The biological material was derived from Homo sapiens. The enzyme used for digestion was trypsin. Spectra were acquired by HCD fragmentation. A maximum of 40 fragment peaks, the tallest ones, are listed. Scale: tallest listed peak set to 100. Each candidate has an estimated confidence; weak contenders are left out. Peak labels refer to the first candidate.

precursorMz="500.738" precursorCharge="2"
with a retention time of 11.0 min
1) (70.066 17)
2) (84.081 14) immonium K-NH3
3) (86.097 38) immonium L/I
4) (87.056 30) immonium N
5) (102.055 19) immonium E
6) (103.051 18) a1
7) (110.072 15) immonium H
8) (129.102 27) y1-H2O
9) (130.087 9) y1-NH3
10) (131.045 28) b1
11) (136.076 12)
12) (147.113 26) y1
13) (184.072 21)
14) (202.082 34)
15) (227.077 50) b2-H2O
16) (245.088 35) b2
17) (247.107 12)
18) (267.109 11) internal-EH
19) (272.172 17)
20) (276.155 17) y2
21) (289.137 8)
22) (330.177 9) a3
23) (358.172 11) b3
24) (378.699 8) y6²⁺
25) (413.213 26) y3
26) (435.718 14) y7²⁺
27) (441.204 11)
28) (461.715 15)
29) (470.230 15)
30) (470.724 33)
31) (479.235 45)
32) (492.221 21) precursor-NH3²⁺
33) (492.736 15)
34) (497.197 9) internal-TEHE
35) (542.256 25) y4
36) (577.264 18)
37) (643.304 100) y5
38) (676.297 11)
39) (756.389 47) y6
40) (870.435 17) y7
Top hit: [Carbamyl]-SNLTEHEK
Estimated probability: 99%
Chemical formula: C40H65N13O17
Intensity explained: 69%
Measured neutral mass: 999.461 Da
Order not fixed by the main ion series: none